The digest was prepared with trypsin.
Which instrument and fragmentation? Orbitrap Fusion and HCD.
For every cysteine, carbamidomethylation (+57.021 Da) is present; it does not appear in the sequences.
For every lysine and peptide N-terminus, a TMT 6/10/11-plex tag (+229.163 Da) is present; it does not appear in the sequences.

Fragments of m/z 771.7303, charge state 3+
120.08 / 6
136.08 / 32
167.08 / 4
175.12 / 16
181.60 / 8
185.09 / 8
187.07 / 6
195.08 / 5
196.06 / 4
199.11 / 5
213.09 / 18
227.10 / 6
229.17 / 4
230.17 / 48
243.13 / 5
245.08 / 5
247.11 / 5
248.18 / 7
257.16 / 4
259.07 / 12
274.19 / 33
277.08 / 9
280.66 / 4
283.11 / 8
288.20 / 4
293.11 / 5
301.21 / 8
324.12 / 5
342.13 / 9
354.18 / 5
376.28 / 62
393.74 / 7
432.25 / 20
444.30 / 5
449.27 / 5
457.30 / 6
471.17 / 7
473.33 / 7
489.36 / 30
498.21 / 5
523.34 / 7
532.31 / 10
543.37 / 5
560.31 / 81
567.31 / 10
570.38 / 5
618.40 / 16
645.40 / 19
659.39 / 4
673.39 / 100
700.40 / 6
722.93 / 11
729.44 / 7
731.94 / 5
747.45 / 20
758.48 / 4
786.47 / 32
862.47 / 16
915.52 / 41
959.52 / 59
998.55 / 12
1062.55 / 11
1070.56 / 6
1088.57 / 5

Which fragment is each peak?
136.08 [imm. Y]; 185.09 [internal PD-CO]; 199.11 [internal EP-CO]; 213.09 [internal PD]; 227.10 [internal EP]; 230.17 [intact tag]; 243.13 [internal IE]; 245.08 [internal DE]; 259.07 [internal EM[Oxidation]-H2O]; 277.08 [internal EM[Oxidation]]; 293.11 [internal YE]; 301.21 [b1]; 324.12 [internal EPD-H2O]; 342.13 [internal EPD]; 376.28 [y1]; 432.25 [b2]; 471.17 [internal EPDE]; 489.36 [y2]; 532.31 [a3]; 560.31 [b3]; 618.40 [y3]; 645.40 [a4]; 673.39 [b4]; 729.44 [y4-H2O]; 747.45 [y4]; 758.48 [a5]; 786.47 [b5]; 862.47 [y5]; 915.52 [b6]; 959.52 [y6]; 998.55 [b7-CH4SO]; 1062.55 [b7]; 1070.56 [y7-H2O]; 1088.57 [y7]

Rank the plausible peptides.
AMQIIEM[Oxidation]YEPDEELK
Reliability: almost certain, 99%

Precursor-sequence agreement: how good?
m/z calculated: 771.7301. Resulting error: +0.2 ppm.